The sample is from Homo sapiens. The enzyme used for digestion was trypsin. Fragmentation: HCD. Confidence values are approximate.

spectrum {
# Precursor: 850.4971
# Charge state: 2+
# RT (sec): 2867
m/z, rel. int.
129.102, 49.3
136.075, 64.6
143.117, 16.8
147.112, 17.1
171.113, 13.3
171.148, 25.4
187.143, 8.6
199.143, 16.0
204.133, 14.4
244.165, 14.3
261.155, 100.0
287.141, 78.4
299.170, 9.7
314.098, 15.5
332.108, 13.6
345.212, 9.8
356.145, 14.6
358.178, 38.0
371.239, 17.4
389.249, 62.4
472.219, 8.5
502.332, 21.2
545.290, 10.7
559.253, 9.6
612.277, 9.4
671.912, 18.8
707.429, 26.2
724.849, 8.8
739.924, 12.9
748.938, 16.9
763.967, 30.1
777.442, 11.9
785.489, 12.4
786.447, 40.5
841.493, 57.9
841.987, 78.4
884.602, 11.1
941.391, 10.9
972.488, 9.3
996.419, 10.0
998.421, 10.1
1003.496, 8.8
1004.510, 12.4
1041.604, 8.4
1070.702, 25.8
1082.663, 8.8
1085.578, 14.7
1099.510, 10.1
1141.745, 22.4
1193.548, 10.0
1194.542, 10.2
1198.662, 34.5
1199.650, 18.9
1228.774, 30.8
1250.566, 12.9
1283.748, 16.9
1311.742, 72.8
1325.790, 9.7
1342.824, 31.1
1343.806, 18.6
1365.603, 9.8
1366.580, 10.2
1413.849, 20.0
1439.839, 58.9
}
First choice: (+42.01)-MLANSASVRILIKGGK - firm, 99%
PTMs: acetylation on the N-terminus | Elemental formula: C74H134N22O21S | Theoretical neutral mass: 1698.9815 Da | Share of listed intensity explained: 70% | Cleavages seen: 14 of 15 | Taxon: Homo sapiens | Neutral mass: 1698.980 Da | Residues the ladder does not order: S7-V8
Fragment annotation: [(261.155, "y3"), (287.141, "b2"), (841.987, "precursor-NH3++"), (1311.742, "b12"), (389.249, "y4"), (1439.839, "b13"), (841.493, "precursor-H2O++"), (129.102, "y1-H2O"), (358.178, "b3"), (1198.662, "b11"), (1342.824, "y13"), (1228.774, "y12"), (763.967, "y15++"), (707.429, "y14++"), (1070.702, "y10"), (1141.745, "y11"), (502.332, "y5"), (1413.849, "y14"), (671.912, "y13++"), (371.239, "y4-H2O"), (147.112, "y1"), (748.938, "b14++"), (1283.748, "a12"), (1085.578, "b10"), (204.133, "y2"), (739.924, "b14-H2O++"), (777.442, "b15++"), (884.602, "y8"), (1325.790, "y13-NH3"), (299.170, "int LAN"), (559.253, "b5"), (612.277, "b6-H2O"), (972.488, "b9"), (472.219, "b4")]